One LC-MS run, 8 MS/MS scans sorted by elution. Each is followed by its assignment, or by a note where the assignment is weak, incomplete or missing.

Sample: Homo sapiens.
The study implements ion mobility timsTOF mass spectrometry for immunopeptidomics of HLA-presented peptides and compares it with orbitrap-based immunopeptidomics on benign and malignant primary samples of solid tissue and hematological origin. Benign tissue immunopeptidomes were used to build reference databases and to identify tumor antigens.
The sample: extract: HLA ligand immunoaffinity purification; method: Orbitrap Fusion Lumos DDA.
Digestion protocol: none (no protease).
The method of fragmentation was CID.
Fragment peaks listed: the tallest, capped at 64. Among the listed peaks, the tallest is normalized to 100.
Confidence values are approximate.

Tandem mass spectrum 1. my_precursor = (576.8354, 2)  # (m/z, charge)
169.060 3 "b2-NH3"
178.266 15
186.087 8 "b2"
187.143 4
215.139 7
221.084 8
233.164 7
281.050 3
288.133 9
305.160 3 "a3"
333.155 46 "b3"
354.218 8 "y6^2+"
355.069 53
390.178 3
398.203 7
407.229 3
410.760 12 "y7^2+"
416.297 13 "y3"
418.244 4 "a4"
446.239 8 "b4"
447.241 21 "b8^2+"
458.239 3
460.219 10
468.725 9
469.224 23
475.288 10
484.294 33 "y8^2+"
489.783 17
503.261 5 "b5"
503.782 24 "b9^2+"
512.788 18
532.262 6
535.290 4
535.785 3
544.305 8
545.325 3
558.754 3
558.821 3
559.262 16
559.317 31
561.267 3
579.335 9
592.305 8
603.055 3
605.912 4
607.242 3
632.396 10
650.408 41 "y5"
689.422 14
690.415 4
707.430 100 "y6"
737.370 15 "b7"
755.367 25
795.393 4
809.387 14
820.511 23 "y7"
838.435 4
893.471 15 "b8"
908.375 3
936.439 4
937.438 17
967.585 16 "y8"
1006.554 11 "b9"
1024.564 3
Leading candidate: GQFIGPHRIK
Chance of being right: 99%
Mass error: -0.1 ppm
Intensity explained: 49%
Species: Homo sapiens

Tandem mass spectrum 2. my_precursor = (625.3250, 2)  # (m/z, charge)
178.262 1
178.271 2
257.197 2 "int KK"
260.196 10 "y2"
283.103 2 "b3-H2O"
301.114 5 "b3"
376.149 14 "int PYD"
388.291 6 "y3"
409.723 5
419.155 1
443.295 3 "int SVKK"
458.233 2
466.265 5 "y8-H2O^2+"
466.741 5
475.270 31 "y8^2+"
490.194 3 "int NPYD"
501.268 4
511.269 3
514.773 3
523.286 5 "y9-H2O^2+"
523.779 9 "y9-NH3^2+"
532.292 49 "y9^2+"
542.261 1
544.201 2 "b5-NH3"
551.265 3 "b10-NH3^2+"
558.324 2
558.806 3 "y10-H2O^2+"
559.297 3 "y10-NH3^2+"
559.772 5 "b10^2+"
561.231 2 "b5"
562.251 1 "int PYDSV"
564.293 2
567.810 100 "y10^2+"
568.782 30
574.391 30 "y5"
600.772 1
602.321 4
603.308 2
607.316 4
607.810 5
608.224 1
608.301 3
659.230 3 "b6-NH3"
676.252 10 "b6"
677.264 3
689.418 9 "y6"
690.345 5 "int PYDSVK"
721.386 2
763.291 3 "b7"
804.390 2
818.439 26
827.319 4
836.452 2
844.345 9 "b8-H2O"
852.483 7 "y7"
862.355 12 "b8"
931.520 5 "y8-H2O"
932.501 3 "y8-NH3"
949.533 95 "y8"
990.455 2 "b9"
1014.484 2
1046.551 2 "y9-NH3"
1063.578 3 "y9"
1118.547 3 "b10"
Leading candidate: DANPYDSVKKI
Chance of being right: 99%
Mass error: +0.3 ppm
Intensity explained: 79%
Species: Homo sapiens

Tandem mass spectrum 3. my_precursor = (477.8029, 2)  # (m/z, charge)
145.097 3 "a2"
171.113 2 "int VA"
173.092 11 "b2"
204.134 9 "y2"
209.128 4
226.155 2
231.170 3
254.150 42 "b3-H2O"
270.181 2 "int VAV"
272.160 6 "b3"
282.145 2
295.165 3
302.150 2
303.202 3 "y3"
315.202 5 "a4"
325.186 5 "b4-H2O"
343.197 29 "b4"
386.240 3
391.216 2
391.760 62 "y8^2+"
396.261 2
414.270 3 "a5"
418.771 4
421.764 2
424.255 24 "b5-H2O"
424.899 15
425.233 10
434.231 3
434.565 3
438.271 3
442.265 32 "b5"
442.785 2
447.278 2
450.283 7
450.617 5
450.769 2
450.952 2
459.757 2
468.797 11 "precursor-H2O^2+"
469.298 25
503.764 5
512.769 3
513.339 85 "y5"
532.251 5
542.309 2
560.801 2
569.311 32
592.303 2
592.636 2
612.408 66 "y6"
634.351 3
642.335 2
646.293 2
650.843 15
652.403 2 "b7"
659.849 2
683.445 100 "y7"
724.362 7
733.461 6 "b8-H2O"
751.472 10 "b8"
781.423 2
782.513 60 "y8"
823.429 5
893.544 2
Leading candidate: ATVAVPLVGK
Chance of being right: 99%
Mass error: +0.3 ppm
Intensity explained: 74%
Species: Homo sapiens

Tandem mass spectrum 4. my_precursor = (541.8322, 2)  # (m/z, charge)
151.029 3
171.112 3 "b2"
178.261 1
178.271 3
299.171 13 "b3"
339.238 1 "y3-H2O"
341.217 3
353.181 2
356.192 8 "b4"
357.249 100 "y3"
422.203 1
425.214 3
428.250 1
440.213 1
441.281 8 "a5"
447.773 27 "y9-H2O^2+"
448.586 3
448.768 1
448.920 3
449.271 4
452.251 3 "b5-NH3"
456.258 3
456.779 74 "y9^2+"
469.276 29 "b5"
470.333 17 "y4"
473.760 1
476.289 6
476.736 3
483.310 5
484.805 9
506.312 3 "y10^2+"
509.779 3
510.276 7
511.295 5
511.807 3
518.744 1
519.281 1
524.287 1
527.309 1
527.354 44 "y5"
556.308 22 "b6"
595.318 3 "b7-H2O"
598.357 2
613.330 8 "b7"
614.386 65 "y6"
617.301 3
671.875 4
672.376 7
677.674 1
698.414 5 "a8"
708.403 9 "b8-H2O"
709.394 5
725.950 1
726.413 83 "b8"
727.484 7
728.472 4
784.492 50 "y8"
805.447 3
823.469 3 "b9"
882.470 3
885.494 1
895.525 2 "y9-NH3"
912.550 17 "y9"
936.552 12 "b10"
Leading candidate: AVQGISGLPLK
Chance of being right: 99%
Mass error: +0.3 ppm
Intensity explained: 83%
Species: Homo sapiens

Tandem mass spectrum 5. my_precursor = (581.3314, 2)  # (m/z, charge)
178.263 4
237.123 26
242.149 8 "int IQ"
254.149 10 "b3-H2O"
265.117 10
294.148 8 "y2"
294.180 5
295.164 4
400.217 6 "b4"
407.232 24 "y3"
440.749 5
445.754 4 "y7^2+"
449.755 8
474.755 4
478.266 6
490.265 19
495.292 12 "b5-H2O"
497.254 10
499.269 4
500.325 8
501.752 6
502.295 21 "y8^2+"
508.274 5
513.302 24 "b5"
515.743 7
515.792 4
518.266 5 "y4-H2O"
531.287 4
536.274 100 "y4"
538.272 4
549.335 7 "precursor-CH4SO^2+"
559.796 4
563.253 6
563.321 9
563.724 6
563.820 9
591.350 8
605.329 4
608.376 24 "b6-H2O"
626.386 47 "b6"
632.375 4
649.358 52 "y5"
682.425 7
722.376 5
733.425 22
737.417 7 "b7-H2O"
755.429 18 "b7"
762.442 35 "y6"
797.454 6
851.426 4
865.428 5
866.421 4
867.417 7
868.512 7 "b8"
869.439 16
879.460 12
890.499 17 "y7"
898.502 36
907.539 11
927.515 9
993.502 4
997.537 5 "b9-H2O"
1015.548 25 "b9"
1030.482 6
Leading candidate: GTIQLLEIM[+15.9949]K
Chance of being right: 99%
Mass error: +0.6 ppm
Intensity explained: 57%
Species: Homo sapiens

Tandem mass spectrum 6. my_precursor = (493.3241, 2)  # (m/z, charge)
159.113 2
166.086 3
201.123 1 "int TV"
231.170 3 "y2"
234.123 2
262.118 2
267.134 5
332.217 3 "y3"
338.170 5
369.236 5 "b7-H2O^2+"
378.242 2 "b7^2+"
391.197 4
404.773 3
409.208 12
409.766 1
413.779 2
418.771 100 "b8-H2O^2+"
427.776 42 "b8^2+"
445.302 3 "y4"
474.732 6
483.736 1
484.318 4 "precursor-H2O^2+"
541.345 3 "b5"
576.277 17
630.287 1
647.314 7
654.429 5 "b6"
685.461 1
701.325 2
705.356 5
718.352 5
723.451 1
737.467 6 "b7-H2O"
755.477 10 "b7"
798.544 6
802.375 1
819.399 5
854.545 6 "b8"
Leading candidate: RVVSVLTVL
Chance of being right: 99%
Mass error: +0.5 ppm
Intensity explained: 66%
Likely also present: NFTNVAATF [z=2] - y1 166.086, b2 262.118, y2 267.134, y3 338.170, y4 409.208, b5 576.277, b6 647.314, b7 718.352, b8 819.399

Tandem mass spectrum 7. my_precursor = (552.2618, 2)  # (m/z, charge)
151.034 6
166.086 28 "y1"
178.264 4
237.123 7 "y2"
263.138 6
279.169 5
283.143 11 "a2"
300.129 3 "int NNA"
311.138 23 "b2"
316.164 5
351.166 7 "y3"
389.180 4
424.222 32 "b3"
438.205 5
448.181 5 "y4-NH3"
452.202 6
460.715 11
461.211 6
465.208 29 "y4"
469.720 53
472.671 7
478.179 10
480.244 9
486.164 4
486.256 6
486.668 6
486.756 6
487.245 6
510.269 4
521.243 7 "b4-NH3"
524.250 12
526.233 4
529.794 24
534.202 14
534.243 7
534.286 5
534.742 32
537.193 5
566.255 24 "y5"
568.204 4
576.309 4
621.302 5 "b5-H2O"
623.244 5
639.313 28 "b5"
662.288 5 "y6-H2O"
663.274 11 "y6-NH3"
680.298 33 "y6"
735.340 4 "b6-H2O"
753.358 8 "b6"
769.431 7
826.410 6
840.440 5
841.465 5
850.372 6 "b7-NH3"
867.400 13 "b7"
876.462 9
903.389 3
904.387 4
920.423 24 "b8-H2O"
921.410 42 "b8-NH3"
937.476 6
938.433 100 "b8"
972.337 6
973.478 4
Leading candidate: YFLNTNNAF
Chance of being right: 99%
Mass error: +0.6 ppm
Intensity explained: 57%
Species: Homo sapiens

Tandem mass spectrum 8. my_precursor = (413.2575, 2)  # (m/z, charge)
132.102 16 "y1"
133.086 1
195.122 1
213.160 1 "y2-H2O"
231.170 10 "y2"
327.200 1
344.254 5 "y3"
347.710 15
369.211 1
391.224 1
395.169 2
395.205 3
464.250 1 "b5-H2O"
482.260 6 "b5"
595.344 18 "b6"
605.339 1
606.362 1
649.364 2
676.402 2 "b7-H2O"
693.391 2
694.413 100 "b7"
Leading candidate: SPPTVLVI
Chance of being right: 80%
Runners-up: SLPPSIVL, 10%